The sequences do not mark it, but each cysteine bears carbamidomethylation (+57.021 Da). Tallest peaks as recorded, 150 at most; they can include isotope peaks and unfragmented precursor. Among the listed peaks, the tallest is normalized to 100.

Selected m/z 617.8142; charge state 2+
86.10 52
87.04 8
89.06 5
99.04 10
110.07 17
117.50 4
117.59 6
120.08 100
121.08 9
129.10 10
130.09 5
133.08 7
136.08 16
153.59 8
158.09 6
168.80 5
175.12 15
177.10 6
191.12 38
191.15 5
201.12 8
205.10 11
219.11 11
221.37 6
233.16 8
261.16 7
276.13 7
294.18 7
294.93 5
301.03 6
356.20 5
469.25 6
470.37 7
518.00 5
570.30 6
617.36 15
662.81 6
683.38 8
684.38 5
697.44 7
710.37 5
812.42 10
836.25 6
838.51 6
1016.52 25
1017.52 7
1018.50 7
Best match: AFGFELTFFR
Estimated confidence: confident
Precursor mass error: -3.6 ppm
Explained intensity: 59%
Organism: Nitrospira moscoviensis
Order not fixed by the main ion series: A1-F2
Matched peaks: 120.08 [immonium F], 86.10 [immonium L/I], 191.12 [a2], 1016.52 [y8], 175.12 [y1], 219.11 [b2], 205.10 [internal-FG], 812.42 [y6], 121.08 [immonium F 13C], 683.38 [y5], 276.13 [b3], 1017.52 [y8 13C], 177.10 [internal-FG-CO], 570.30 [y4], 158.09 [y1-NH3], 469.25 [y3], 684.38 [y5 13C]

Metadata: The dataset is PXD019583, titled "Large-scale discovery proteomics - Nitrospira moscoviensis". Species sampled: Nitrospira moscoviensis. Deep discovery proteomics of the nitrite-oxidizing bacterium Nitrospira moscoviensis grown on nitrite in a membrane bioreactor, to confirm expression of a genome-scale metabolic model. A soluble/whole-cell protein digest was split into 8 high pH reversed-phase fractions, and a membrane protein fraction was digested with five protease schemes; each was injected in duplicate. Sample conditions: run type: fraction series; strain: M-1; genome: NZ_CP011801.1; material: cells; medium: NOB mineral salts medium with nitrite; setting: membrane bioreactor, steady state; extract: soluble protein fraction, high pH reversed-phase fractionated; fraction: high pH fraction 8. Digestion enzyme: trypsin. Measurements were performed with Q Exactive as the instrument.